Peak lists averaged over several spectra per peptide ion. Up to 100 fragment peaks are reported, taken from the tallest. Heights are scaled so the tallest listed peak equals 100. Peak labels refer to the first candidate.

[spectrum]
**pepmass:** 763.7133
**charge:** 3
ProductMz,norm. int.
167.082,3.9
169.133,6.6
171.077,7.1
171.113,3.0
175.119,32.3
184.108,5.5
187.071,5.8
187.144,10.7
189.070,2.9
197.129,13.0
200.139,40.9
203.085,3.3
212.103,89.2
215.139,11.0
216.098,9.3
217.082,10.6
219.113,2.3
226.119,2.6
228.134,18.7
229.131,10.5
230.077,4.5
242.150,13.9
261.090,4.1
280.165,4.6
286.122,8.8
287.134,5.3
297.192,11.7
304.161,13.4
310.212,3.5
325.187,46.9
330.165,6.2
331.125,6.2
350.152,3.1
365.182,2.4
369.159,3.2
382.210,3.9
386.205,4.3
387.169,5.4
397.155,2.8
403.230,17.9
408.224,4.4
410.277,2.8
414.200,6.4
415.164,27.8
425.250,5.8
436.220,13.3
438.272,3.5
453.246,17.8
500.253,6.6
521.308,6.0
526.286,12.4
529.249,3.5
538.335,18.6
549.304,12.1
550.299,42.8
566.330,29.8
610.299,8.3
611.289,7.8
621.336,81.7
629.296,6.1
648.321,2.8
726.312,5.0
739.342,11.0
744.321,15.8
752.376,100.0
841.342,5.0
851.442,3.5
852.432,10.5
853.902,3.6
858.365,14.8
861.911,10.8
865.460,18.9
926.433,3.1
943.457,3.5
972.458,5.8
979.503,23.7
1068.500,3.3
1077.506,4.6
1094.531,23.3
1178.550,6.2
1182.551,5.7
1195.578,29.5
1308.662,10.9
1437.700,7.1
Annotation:
* 175.119 = y1 +R
* 304.161 = y2 +E
* 403.230 = y3 +V
* 550.299 = y4 +F
* 621.336 = y5 +A
* 752.376 = y6 +M
* 865.460 = y7 +L
* 979.503 = y8 +N
* 1308.662 = y11 +LTD
* 1437.700 = y12 +E
* 861.911 = y15++ +PGM
* 242.150 = b3 +GAL
* 852.432 = b9
* 287.134 = y2-NH3
* 386.205 = y3-NH3
* 436.220 = b5-H2O
* 549.304 = b6-H2O
* 187.144 = internal-LT-CO
* 189.070 = internal-GM
* 197.129 = internal-LT-H2O
* 200.139 = internal-NL-CO
* 203.085 = internal-MA
* 215.139 = internal-LT
* 217.082 = internal-TD
* 219.113 = internal-AF
* 228.134 = internal-NL
* 230.077 = internal-DN
* 261.090 = internal-ME
* 286.122 = internal-PGM
* 330.165 = internal-LTD
* 331.125 = internal-TDN
* 350.152 = internal-MAF
* 415.164 = internal-PGME
* 611.289 = internal-PN[Deamidated]IPGM
* 629.296 = internal-PGMELT
Suggested sequence: GALPN[Deamidated]IPGMELTDNLMAFVER [confident]
Calculated mass: 2288.1181 Da
Bond coverage: 12 of 20
Source protein: Mannitol-1-phosphate 5-dehydrogenase (mtlD, P09424)
Position in protein: 191-211
Protein's organism: Escherichia coli
Order taken from the database: G1-L3, P4-I6, P7-M9, L11-D13

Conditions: The sample was prepared from Escherichia coli. Fragment ions were generated by HCD.